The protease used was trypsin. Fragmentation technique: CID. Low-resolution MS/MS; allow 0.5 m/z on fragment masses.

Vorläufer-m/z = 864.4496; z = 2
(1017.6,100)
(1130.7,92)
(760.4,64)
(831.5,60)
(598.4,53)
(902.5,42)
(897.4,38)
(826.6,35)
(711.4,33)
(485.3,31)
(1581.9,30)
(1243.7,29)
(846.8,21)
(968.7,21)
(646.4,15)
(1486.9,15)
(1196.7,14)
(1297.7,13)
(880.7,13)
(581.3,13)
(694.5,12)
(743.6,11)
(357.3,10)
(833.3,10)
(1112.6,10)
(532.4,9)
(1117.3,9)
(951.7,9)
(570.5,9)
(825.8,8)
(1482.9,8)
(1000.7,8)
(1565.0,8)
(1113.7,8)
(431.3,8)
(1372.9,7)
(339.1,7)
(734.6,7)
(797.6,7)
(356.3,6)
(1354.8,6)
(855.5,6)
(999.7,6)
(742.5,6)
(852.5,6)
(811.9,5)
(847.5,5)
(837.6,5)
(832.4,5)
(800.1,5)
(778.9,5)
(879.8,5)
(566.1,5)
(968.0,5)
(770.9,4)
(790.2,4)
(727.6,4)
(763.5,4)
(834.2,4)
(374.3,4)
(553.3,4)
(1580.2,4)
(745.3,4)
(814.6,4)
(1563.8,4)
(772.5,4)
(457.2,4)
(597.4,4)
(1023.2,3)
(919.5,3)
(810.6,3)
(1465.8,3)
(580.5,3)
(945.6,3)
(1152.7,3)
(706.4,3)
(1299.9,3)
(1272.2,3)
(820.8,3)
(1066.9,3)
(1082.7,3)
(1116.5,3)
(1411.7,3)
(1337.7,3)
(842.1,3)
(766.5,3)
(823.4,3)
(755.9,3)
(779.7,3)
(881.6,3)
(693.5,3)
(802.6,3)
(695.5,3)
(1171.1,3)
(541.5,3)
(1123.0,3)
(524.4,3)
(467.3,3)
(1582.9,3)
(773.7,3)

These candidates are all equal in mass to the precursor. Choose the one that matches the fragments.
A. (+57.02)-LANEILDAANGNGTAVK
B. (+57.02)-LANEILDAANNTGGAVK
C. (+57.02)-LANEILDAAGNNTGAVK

The answer is B. Matched fragment ions of the b and y series: 23 for A, 29 for B and 23 for C.

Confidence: 0.85
What each peak is: 357.3: y4-NH3+; 374.3: y4+; 431.3: y5+; 457.2: a4+; 467.3: b4-H2O+; 485.3: b4+; 532.4: y6+; 570.5: a5+; 580.5: b5-H2O+; 581.3: b5-NH3+; 598.4: b5+; 646.4: y7+; 693.5: b6-H2O+; 694.5: b6-NH3+; 695.5: b6-NH3+ 13C; 711.4: b6+; 742.5: y8-H2O+; 760.4: y8+; 826.6: b7+; 831.5: y9+; 832.4: y9+ 13C; 855.5: precursor-H2O++; 897.4: b8+; 902.5: y10+; 951.7: b9-NH3+; 968.7: b9+; 1017.6: y11+; 1082.7: b10+; 1112.6: y12-H2O+; 1130.7: y12+; 1196.7: b11+; 1243.7: y13+; 1297.7: b12+; 1337.7: b13-NH3+; 1372.9: y14+; 1411.7: b14+; 1465.8: b15-NH3+; 1482.9: b15+; 1486.9: y15+; 1563.8: b16-H2O+; 1565.0: b16-NH3+; 1581.9: b16+; 1582.9: b16+ 13C